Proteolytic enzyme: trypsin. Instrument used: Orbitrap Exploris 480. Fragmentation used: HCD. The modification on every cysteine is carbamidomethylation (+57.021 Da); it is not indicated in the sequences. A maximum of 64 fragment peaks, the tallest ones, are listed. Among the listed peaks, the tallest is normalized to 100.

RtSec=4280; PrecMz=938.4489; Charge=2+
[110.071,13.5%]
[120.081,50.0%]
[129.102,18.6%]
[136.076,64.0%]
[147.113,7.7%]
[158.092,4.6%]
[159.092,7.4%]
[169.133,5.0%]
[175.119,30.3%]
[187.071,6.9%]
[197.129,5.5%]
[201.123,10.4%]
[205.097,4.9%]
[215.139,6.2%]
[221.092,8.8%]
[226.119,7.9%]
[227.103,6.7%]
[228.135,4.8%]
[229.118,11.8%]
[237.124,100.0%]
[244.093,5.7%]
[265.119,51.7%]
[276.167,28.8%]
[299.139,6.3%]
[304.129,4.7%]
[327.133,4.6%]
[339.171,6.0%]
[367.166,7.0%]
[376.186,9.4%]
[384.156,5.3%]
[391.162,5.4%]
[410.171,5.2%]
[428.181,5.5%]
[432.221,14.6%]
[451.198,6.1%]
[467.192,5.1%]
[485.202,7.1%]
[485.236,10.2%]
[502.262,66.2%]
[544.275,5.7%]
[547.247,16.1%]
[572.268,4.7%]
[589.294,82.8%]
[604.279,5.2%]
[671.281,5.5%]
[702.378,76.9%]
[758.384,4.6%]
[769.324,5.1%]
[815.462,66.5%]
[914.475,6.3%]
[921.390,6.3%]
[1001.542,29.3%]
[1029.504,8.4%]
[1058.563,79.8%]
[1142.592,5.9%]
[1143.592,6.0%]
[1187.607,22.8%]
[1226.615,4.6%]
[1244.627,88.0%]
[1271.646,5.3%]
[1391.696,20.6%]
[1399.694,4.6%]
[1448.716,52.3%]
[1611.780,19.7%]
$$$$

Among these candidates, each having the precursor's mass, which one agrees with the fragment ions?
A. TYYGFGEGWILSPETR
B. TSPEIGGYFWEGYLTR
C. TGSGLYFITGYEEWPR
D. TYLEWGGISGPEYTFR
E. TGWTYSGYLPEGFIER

A. b and y ions with a match: 16 for A, 2 for B, 1 for C, 3 for D and 1 for E.

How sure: 99%
Marked peaks:
- 120.081: imm. F
- 136.076: imm. Y
- 158.092: y1-NH3
- 159.092: imm. W
- 175.119: y1
- 187.071: int(GE)
- 201.123: int(LS)
- 205.097: int(GF)
- 221.092: int(YG)
- 227.103: int(PE)
- 237.124: a2
- 244.093: int(GEG)
- 265.119: b2
- 276.167: y2
- 299.139: int(YY-CO)
- 327.133: int(YY)
- 384.156: int(YYG)
- 391.162: int(GFGE)
- 410.171: b3-H2O
- 428.181: b3
- 467.192: b4-H2O
- 485.202: b4
- 485.236: y4-NH3
- 502.262: y4
- 572.268: y5-NH3
- 589.294: y5
- 671.281: b6-H2O
- 702.378: y6
- 815.462: y7
- 1001.542: y8
- 1058.563: y9
- 1187.607: y10
- 1226.615: y11-H2O
- 1244.627: y11
- 1391.696: y12
- 1448.716: y13
- 1611.780: y14